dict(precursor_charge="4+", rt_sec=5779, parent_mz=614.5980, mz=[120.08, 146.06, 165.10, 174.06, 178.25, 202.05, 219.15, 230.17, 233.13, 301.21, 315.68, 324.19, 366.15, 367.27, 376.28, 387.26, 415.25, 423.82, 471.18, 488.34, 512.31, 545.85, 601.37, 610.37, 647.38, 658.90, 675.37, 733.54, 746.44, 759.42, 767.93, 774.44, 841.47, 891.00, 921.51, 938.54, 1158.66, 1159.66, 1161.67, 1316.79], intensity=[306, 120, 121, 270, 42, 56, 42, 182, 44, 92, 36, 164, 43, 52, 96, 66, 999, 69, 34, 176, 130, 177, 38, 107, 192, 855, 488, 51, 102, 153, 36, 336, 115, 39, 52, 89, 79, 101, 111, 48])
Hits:
  (tmt)-ANPYVFW(diox)PEDEIK(tmt)K(tmt), 90%
Formula: C107[13C]12H178N21[15N]3O31 | Calculated mass: 2454.3403 Da | Intensity explained: 80% | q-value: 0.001 | Protein: Sulfite reductase, dissimilatory-type alpha subunit (Dhaf_0252, B8G0Q1) | Location: 384-397 | Observed mass: 2454.363 Da
Labelled peaks:
imm(F): 120.08
cleaved tag: 230.17
b1: 301.21
internal-FW(diox): 366.15
y2(2+): 367.27
y1: 376.28
a2: 387.26
b2: 415.25
y3(2+): 423.82
internal-PEDE: 471.18
y4(2+): 488.34
b3: 512.31
y5(2+): 545.85
y6-H2O(2+): 601.37
y6(2+): 610.37
a4: 647.38
y7(2+): 658.90
b4: 675.37
y2: 733.54
a5: 746.44
y8-NH3(2+): 759.42
y8(2+): 767.93
b5: 774.44
y9(2+): 841.47
y10(2+): 891.00
b6: 921.51
y7: 1316.79

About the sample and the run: Sample from Desulfitobacterium hafniense DCB-2. Proteolysis was carried out with trypsin. The peptide ions were fragmented by HCD; the mass spectrometer was Orbitrap Fusion Lumos.